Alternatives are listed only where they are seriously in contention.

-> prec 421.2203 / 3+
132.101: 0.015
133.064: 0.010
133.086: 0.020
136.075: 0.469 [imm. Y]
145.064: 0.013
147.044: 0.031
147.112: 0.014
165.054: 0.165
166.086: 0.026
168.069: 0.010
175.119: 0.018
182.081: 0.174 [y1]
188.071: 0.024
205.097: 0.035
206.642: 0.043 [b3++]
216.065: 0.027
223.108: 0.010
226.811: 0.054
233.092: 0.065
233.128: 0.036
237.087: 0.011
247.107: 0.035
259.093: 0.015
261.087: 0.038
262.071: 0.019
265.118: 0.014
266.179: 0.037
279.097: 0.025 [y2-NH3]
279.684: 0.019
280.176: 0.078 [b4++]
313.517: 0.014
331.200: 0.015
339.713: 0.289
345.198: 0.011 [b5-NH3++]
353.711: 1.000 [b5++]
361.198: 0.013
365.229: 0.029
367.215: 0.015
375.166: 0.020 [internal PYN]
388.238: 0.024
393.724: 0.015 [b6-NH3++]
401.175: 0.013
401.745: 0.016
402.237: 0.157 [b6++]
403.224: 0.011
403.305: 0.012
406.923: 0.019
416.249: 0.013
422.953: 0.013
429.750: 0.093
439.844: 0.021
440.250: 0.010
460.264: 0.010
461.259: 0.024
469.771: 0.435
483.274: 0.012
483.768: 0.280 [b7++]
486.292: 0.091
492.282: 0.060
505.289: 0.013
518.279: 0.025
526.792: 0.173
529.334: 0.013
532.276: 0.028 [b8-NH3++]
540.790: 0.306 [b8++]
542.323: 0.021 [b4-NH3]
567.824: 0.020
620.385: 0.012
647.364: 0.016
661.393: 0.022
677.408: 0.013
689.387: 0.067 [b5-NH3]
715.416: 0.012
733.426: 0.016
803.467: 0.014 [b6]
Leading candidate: RVRFFPYNY (confidence 0.99)
Chemical formula: C62H84N16O13; Calculated mass: 1260.6404 Da; Precursor error: -1.0 ppm; Matched intensity: 54%; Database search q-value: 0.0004; Protein: PDZ domain-containing protein 11 (PDZD11, Q5EBL8); Organism: Homo sapiens; Order not shown by the fragments: R1-R3

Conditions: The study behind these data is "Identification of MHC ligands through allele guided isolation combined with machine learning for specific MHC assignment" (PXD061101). Sample origin: Homo sapiens. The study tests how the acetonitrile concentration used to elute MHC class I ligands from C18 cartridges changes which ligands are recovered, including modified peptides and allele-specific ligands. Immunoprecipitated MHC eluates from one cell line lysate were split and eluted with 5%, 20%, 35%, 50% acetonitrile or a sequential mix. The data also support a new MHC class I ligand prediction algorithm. Experimental condition: strain: LP-1; material: cell line MHC class I immunopeptides; extract: 50% acetonitrile C18 elution. These are peptides measured without any protease digest. The fragmentation method was HCD, and the measurements were made on Q Exactive.